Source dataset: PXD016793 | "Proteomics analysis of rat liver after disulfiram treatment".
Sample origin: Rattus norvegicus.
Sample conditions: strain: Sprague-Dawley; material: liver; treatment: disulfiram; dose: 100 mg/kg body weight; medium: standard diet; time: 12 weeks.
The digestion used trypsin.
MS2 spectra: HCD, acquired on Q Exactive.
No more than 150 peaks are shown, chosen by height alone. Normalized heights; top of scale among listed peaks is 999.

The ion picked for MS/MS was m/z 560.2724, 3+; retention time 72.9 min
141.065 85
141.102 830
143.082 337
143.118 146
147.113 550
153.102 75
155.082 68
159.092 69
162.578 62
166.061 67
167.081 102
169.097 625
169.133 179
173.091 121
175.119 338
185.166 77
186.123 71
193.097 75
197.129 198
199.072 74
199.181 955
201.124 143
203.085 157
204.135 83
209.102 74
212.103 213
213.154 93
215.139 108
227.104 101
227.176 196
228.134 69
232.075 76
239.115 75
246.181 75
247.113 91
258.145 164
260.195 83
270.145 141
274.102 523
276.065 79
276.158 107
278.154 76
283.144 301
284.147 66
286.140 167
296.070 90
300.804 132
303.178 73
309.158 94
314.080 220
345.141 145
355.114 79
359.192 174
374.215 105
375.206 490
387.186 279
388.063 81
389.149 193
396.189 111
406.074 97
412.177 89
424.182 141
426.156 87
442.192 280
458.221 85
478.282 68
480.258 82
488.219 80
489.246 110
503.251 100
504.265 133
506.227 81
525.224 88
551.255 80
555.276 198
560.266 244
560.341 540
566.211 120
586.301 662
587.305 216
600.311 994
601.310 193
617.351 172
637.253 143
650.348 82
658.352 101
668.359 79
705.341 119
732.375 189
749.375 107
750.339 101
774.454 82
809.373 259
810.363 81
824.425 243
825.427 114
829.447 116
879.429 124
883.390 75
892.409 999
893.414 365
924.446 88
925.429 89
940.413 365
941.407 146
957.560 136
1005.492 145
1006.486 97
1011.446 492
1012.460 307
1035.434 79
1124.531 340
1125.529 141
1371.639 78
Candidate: PATGDILAGC[Carbamidomethyl]HPNPMK, probability 0.99
Calculated monoisotopic mass: 1677.7967 Da | Precursor mass error: -0.8 ppm | Backbone bonds with an ion: 12 of 15 | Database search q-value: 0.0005 | Order not shown by the fragments: P1-A2, G4-D5, C10-H11
Matched peaks:
m/z 141.102: a2+
m/z 586.301: y5+
m/z 169.097: b2+
m/z 147.113: y1+
m/z 274.102: TGD internal
m/z 1011.446: y9+
m/z 375.206: y3+
m/z 940.413: y8+
m/z 1124.531: y10+
m/z 442.192: b5+
m/z 387.186: TGDI internal
m/z 587.305: y5+ isotope
m/z 555.276: b6+
m/z 286.140: GDI internal
m/z 345.141: ATGD internal
m/z 424.182: b5-H2O+
m/z 1125.529: y10+ isotope
m/z 270.145: b3+
m/z 705.341: y13++
m/z 489.246: y4+
m/z 309.158: b4-H2O+
m/z 426.156: AGC[Carbamidomethyl]H internal
m/z 650.348: b7-H2O+
m/z 506.227: y9++
m/z 668.359: b7+
m/z 278.154: y2+
m/z 883.390: y7+